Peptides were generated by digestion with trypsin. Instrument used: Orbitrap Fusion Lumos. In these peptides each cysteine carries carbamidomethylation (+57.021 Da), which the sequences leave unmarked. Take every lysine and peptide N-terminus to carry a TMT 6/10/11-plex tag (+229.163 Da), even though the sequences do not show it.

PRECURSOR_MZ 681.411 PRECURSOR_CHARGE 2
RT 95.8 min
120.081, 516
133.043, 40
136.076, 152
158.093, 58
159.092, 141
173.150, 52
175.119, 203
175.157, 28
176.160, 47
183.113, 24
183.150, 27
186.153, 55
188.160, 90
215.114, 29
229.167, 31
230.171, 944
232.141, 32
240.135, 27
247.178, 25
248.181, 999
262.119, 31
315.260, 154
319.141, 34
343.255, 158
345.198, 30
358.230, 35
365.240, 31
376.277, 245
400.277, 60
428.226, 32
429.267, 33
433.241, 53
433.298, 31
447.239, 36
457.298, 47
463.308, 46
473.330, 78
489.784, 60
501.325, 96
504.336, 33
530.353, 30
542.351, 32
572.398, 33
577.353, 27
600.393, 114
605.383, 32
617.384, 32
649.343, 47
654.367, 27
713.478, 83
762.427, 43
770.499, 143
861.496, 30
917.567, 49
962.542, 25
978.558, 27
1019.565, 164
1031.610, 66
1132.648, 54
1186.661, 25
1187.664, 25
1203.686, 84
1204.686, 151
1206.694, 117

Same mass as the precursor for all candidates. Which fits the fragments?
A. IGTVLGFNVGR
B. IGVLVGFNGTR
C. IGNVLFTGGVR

A
b and y ions matched to peaks: 15 for A, 6 for B and 6 for C.

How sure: 99%
Ion assignments:
  175.119 y1
  232.141 y2
  649.343 y6
  762.427 y7
  861.496 y8
  962.542 y9
  1019.565 y10
  343.255 b1
  400.277 b2
  501.325 b3
  600.393 b4
  713.478 b5
  770.499 b6
  917.567 b7
  1031.610 b8
  158.093 y1-17
  215.114 y2-17
  428.226 y4-17
  315.260 a1
  473.330 a3
  572.398 a4
  319.141 int GFN
  120.081 imm(F)
  230.171 cleaved tag